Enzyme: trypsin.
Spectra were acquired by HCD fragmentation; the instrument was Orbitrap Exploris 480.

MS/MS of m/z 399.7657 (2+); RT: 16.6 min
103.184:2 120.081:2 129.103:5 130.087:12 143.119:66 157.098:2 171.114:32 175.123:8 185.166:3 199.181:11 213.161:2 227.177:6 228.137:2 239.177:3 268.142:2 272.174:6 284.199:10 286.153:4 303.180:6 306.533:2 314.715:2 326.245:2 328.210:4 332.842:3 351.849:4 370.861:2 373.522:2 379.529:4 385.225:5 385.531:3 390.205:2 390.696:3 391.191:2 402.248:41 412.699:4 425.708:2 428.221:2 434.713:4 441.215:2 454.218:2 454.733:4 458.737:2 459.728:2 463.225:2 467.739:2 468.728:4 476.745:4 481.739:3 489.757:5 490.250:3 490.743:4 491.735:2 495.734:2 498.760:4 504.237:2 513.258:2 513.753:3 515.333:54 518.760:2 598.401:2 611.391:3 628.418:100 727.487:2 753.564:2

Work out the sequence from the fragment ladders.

The precursor at m/z 399.7657 with charge 2+ has a neutral mass of 797.517 Da.

From a start of water plus a proton (19.018), the y ions read from the C-terminal end:
y2 303.180: +284.162 = possibly Q + R
y3 402.248: +99.068 = V
y4 515.333: +113.085 = L/I
y5 628.418: +113.085 = L/I
y6 727.487: +99.069 = V
From the last y ion to the intact peptide (MH+): 71.04 = A

From the N-terminus, the b series, with one proton (1.007) as its origin:
b2 171.114: +170.107 = possibly A + V, or G + L/I
b3 284.199: +113.085 = L/I

The steps fix AVLLV{284.162}, where a mass stands for residues that they leave open. Leu and Ile weigh the same, so both are written L.

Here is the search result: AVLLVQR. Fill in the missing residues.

Gap 284.162 -> QR (284.160)
Total: 797.512 Da calculated, 797.517 Da from the precursor.

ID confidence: confident, 99%
Fragment ions: 303.18 [y2], 402.25 [y3], 515.33 [y4], 628.42 [y5], 314.72 [y5(2+)], 727.49 [y6], 171.11 [b2], 284.20 [b3], 286.15 [y2-NH3], 385.23 [y3-NH3], 611.39 [y5-NH3], 143.12 [a2], 185.17 [int VL-CO], 199.18 [int LL-CO], 213.16 [int VL], 227.18 [int LL], 228.14 [int VQ], 326.25 [int VLL]